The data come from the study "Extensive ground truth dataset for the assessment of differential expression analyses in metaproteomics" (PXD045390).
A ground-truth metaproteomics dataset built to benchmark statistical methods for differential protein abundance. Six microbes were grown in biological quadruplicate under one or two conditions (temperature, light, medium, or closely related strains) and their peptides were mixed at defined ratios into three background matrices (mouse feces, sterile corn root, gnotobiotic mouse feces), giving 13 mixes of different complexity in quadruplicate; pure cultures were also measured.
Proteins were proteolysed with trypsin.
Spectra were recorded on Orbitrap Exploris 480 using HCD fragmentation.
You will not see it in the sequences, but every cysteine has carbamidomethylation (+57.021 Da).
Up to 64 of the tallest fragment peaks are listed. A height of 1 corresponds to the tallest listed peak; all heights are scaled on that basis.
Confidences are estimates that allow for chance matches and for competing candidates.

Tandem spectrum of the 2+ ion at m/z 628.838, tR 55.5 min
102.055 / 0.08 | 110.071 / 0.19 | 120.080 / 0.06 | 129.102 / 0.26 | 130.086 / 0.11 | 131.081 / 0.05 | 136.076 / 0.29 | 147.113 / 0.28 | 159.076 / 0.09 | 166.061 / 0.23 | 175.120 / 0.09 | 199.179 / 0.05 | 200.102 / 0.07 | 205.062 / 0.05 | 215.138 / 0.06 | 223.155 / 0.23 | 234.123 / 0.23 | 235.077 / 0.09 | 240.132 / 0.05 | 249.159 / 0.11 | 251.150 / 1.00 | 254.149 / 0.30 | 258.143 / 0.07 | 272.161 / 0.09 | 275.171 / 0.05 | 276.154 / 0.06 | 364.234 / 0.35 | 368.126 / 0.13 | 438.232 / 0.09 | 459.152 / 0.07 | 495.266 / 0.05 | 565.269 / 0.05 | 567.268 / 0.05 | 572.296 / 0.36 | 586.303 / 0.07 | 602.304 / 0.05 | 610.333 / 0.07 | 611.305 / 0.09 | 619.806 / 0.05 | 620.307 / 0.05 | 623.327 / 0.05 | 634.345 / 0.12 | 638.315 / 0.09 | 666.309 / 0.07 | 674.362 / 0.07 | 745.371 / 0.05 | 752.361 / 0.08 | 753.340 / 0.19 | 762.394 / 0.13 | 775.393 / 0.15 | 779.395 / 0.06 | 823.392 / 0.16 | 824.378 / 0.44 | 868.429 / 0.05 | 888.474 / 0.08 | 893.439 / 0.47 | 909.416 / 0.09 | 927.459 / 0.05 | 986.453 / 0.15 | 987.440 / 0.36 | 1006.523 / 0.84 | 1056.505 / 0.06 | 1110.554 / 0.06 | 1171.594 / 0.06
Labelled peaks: imm(E) = 102.055, imm(H) = 110.071, y1-H2O = 129.102, y1-NH3 = 130.086, y1 = 147.113, a2 = 223.155, b2 = 251.150, y2-H2O = 258.143, y2 = 276.154, b3 = 364.234, b4 = 495.266, y10(2+) = 572.296, b5 = 623.327, y6 = 634.345, y7-NH3 = 745.371, y7 = 762.394, b8 = 868.429, y8 = 893.439, y9 = 1006.523, b10 = 1110.554
Interpretation: LHLMQGTSLEK
Reliability: confident, 99%
PTMs: none; Chemical formula: C54H93N15O17S; Theoretical neutral mass: 1255.6595 Da; Matched intensity: 50%; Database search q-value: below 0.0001; Neutral mass: 1255.661 Da; Order not fixed by the main ion series: G6-S8
Further peaks fit a co-eluting peptide: ASLYANAEYQK/2 at m/z 629.31, with b2 = 159.076, b3 = 272.161, y2 = 275.171, y3 = 438.232, b6 = 620.307, y5 = 638.315, y6 = 752.361, y7 = 823.392, y8 = 986.453